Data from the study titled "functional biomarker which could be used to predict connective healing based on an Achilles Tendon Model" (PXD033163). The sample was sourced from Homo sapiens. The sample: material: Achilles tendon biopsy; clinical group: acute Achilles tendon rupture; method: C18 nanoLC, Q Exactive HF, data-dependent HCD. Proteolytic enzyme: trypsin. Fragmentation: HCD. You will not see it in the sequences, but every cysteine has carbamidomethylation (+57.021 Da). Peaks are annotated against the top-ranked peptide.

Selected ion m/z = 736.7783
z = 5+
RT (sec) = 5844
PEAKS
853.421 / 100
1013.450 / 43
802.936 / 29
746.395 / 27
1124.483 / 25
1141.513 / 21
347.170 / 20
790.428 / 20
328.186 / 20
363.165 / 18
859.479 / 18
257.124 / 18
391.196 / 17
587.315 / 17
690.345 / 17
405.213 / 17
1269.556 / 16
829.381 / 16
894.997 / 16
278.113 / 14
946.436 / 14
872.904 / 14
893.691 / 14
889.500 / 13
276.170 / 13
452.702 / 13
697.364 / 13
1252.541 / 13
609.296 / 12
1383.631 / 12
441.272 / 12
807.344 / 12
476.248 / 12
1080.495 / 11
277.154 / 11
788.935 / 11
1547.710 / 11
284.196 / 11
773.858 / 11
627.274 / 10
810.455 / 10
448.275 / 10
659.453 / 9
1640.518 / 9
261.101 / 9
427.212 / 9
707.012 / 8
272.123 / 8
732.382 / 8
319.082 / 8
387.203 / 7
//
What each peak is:
257.124 → internal-QQ
276.170 → b2
277.154 → internal-YL
284.196 → internal-ALV
347.170 → internal-FAQ
363.165 → internal-AQY
391.196 → b3
405.213 → internal-QYL
427.212 → y7++
476.248 → internal-AQYL
609.296 → y5
690.345 → b6
746.395 → b13++
802.936 → b14++
853.421 → y7
859.479 → b15++
872.904 → y14++
894.997 → b16++
946.436 → y15++
1013.450 → y8
1080.495 → b9
1124.483 → y9-NH3
1141.513 → y9
1252.541 → y10-NH3
1269.556 → y10
Candidates, best first:
1. FKDLGEENFKALVLIAFAQYLQQCPFED(-h2o)HVK [20%]
2. FKDLGEENFKALVLIAFAQYLQQCPFE(-h2o)DHVK [15%]
Positional isomers that this scan does not fully resolve.
Neutral mass: 3678.855 Da